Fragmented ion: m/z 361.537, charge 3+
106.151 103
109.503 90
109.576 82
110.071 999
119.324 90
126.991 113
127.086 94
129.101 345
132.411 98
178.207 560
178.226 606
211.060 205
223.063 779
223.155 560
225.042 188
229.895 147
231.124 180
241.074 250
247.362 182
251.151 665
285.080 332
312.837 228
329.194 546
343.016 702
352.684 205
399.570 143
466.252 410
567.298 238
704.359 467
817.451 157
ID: KHLHTHGPR [99%]
Calculated mass: 1081.5893 Da
Cleavages seen: 5 of 8
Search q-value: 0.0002
Observed mass: 1081.589 Da
Order not shown by the fragments: K1-H2, G7-R9
Peak labels:
  329.19 y3 +GPR
  466.25 y4 +H
  567.30 y5 +T
  704.36 y6 +H
  352.68 y6 2+
  817.45 y7 +L
  110.07 Imm-H

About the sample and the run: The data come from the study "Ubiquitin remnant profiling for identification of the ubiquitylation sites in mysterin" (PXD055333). The sample is from Homo sapiens. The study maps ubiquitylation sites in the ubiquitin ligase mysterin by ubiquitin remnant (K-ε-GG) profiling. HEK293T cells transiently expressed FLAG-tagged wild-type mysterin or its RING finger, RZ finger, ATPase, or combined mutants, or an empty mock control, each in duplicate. Experimental condition: strain: HEK293T; material: cells; extract: K-ε-GG ubiquitin remnant peptide enrichment. Proteins were cut into peptides with trypsin. MS2 spectra: HCD, acquired on Orbitrap Fusion Lumos.